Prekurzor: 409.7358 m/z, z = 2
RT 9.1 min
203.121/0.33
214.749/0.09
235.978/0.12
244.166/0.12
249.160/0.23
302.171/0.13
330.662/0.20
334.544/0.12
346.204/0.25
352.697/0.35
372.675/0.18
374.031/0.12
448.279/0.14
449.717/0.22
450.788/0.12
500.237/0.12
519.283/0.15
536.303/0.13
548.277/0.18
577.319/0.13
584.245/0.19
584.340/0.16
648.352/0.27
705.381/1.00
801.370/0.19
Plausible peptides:
* IGAETK[Lactyl]K | 70%
* IGAETKK[Lactyl] | 20%
These differ only in where the modification sits.
Protein match: Isopentenyl-diphosphate Delta-isomerase 1 (IDI1, Q13907)
Species: Homo sapiens
Neutral mass: 817.457 Da
Fragment matches under the best match: y3 448.279; y4 577.319; y5 648.352; y6 705.381

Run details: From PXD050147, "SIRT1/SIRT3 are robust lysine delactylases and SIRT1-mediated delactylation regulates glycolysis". The sample material stems from Homo sapiens. The sample: strain: HepG2; material: cells; health: hepatoblastoma; genotype: SIRT1 knockout; extract: lysine lactylation peptide enrichment (pan anti-Kla). Proteolysis was carried out with trypsin. The fragmentation method was HCD, and the measurements were made on Q Exactive HF.